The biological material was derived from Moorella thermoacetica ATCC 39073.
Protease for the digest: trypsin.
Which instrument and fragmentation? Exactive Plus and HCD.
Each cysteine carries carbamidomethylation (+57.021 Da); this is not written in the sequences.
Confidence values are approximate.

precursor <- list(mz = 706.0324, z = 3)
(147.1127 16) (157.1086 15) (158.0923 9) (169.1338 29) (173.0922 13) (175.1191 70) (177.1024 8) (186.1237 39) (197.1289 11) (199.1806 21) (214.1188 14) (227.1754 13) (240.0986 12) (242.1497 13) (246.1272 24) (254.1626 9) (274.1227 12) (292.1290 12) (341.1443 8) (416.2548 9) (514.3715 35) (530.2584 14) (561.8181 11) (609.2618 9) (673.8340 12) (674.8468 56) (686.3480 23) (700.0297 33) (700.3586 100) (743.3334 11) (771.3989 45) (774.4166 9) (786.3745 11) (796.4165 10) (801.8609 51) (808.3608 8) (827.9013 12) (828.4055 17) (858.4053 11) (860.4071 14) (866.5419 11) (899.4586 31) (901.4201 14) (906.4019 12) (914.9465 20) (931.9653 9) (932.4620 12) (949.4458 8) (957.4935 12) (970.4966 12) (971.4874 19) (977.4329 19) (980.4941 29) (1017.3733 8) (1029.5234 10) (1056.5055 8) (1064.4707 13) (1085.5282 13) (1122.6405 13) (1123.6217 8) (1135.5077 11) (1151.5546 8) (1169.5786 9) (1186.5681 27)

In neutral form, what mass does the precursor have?
Take the m/z, subtract 1.00728, multiply what remains by 3, and you get 2115.075 Da.

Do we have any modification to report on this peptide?
No modifications to list.

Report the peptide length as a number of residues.
18 residues in total.

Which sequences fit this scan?
- RPGEESSYAPQREDLLLR (0.99)

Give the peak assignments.
175.1191 -> y1, 514.3715 -> y4, 774.4166 -> y13 2+, 931.9653 -> y16 2+, 980.4941 -> y17 2+, 254.1626 -> b2, 743.3334 -> b7, 906.4019 -> b8, 977.4329 -> b9, 801.8609 -> b14 2+, 858.4053 -> b15 2+, 914.9465 -> b16 2+, 971.4874 -> b17 2+, 157.1086 -> y1-H2O, 158.0923 -> y1-NH3, 561.8181 -> y9-NH3 2+, 949.4458 -> a9, 700.0297 -> prec-H2O 3+, 700.3586 -> prec-NH3 3+, 932.4620 -> y16 2+ 13C
Another precursor seems to contribute: IITDAGAPAEDLAR, charge 2, m/z 706.87; its peaks: 227.1754 -> b2, 771.3989 -> y7, 899.4586 -> y9, 970.4966 -> y10, 1085.5282 -> y11, 1186.5681 -> y12